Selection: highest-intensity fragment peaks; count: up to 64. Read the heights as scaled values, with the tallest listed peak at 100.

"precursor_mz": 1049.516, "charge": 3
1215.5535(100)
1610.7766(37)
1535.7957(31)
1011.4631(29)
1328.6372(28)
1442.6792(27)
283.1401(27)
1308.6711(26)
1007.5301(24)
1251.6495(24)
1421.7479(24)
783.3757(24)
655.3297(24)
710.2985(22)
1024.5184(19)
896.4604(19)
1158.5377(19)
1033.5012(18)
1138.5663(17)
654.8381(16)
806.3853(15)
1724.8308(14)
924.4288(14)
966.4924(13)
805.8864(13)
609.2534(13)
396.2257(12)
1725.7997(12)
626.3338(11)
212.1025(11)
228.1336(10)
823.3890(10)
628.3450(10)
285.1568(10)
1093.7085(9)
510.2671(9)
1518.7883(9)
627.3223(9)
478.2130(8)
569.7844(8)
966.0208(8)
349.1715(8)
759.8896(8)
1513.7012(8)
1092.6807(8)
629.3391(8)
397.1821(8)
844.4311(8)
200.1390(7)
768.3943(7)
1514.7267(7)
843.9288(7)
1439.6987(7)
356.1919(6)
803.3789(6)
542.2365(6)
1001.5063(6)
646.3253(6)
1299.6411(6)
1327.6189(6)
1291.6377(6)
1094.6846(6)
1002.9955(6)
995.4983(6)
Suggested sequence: FQEHLQLQNLGINPANIGFSTLTMESDK selected as M+1 (prob. 85%); or FQEHLQLQNLGIN[+0.9840]PANIGFSTLTMESDK (prob. 5%)
Molecular formula: C138H217N37O45S; Calculated monoisotopic mass: 3144.5550 Da; Intensity explained: 83%; Bond coverage: 22 of 27; Source protein: Clathrin heavy chain 1 (CLTC, Q00610); Protein's organism: Homo sapiens
Peak identities for the first candidate: 200.1390 -> int NL-CO, 212.1025 -> int NP, 228.1336 -> int NL, 283.1401 -> int NPA, 285.1568 -> int NLG, 349.1715 -> y3, 356.1919 -> int LQN, 396.2257 -> int INPA, 397.1821 -> int NPAN, 478.2130 -> y4, 542.2365 -> b4, 569.7844 -> b9 2+, 609.2534 -> y5, 626.3338 -> b10 2+, 627.3223 -> a5, 646.3253 -> b11-NH3 2+, 654.8381 -> b11 2+, 655.3297 -> b5, 710.2985 -> y6, 759.8896 -> b13-NH3 2+, 768.3943 -> b13 2+, 783.3757 -> b6, 805.8864 -> y15 2+, 806.3853 -> y15 2+ isotope, 823.3890 -> y7, 843.9288 -> b15-NH3 2+, 844.4311 -> b15-NH3 2+ isotope, 896.4604 -> b7, 924.4288 -> y8, 966.0208 -> b17 2+, 995.4983 -> y19-H2O 2+, 1011.4631 -> y9, 1024.5184 -> b8, 1138.5663 -> b9, 1158.5377 -> y10, 1215.5535 -> y11, 1251.6495 -> b10, 1291.6377 -> b11-NH3, 1308.6711 -> b11, 1328.6372 -> y12, 1421.7479 -> b12, 1442.6792 -> y13, 1513.7012 -> y14, 1518.7883 -> b13-NH3, 1535.7957 -> b13, 1610.7766 -> y15, 1724.8308 -> y16

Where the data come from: This one is from Homo sapiens. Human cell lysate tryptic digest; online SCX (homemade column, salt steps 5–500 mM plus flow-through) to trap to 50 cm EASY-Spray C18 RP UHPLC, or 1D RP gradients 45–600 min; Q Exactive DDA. Recorded for this sample: material: cell lysate tryptic digest; method: 1D RP UHPLC-MS/MS, 480 min gradient. The digestion used trypsin. The technique used to fragment the peptides was HCD.